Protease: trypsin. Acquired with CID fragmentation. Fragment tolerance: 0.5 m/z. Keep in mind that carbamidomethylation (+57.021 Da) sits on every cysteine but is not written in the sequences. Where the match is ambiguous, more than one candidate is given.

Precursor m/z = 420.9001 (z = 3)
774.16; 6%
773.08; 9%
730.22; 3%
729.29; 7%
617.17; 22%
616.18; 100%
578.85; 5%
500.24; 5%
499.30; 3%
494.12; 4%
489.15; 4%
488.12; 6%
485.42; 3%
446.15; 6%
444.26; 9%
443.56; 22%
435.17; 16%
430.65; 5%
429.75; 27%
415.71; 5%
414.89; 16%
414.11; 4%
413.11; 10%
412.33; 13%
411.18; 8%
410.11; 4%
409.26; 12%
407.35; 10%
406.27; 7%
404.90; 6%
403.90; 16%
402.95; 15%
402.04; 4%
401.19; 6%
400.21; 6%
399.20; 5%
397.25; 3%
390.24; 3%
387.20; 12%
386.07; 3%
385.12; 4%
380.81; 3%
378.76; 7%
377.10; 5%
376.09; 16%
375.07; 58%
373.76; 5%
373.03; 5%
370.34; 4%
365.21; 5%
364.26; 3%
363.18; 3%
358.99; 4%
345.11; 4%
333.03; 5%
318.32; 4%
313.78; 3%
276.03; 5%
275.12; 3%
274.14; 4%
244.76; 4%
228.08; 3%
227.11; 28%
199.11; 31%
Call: NFHINFITVR - 0.98
Molecular formula: C59H89N17O14; Calculated mass: 1259.6775 Da; Bond coverage: 3 of 9; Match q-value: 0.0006; Order taken from the database: N1-F6, V9-R10
Annotation:
274.14: y2
375.07: y3
488.12: y4
773.08: b6
387.20: b6^2+
443.56: b7^2+
435.17: b7-NH3^2+ or b7-H2O^2+
414.89: parent-H2O^3+
376.09: y3 13C
774.16: b6 13C